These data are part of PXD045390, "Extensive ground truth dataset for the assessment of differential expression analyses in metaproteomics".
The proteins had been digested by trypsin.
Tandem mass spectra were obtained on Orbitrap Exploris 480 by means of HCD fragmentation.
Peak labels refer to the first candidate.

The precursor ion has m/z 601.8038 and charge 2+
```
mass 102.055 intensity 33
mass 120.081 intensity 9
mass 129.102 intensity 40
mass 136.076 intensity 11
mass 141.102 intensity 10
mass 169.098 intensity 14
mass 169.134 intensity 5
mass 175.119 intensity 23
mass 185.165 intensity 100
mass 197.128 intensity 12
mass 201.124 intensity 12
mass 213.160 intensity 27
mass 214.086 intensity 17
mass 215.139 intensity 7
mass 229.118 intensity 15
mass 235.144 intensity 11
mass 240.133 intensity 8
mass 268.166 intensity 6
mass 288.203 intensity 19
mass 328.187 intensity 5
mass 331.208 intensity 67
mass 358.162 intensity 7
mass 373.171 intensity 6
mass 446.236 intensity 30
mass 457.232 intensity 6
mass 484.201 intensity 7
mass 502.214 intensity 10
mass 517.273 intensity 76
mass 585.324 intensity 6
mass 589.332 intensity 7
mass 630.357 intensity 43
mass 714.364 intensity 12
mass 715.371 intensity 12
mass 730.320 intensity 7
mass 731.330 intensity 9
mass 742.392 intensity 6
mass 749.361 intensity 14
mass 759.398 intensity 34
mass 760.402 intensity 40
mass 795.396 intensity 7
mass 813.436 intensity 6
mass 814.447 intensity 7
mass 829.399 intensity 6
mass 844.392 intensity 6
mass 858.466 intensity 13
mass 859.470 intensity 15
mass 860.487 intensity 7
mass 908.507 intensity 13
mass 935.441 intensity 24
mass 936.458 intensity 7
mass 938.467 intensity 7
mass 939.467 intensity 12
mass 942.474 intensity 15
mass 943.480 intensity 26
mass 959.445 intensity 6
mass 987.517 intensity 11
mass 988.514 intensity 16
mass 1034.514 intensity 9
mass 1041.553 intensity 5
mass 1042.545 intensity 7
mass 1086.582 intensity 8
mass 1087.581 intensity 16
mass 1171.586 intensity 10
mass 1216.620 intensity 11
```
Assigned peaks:
* 175.119 = y1 +R
* 288.203 = y2 +L
* 589.332 = y5 +SVD
* 749.361 = y6 +C(cam)
* 935.441 = y7 +W
* 1034.514 = y8 +V
* 169.098 = b2 +AP
* 268.166 = b3 +V
* 141.102 = a2
Putative peptide: APVWC(cam)SVDLR (fairly high)
PTMs: carbamidomethylation on C5
Elemental formula: C53H83N15O15S
Precursor mass error: +1.4 ppm
Intensity explained: 12%
Apparently also in the isolation window: VIDEKEVEVEIADGVR, 3+, precursor 600.65. Ions: b2 213.160, b3 328.187, y3 331.208, y4 446.236, b4 457.232, y5 517.273, b5 585.324, y6 630.357, b6 714.364, y7 759.398, b7 813.436, y8 858.466, b8 942.474, y9 987.517, b9 1041.553, y10 1086.582